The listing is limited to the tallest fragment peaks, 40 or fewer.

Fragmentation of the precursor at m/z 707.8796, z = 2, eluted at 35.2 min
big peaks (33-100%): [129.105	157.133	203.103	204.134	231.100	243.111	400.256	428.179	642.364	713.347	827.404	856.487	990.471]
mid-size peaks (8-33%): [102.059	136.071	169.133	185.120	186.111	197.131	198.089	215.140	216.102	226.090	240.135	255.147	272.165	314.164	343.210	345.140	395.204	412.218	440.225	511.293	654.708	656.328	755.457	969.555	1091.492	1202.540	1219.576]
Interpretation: TENTITINQPVGK
Conf.: 0.99
Also possible: none
Mods: none; Bond coverage: 6 of 12; Protein: DUF2505 domain-containing protein (Cgl0396, Q8NTB1); Position in protein: 5-17; Neutral mass: 1413.745 Da
Interpreted peaks: 203.103 is a2, 204.134 is y2, 231.100 is b2, 345.140 is b3, 400.256 is y4, 428.179 is b4-18, 511.293 is y5-17, 642.364 is y6, 856.487 is y8

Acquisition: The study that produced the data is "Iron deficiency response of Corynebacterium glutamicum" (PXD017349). The sample comes from Corynebacterium glutamicum ATCC 13032. Sample details: strain: ATCC 13032; genotype: wild type; material: cells; medium: glucose minimal medium; time: late exponential phase; treatment: regular iron; dose: 36 µM iron. Cleaved with trypsin. The instrument in this experiment was TripleTOF 6600.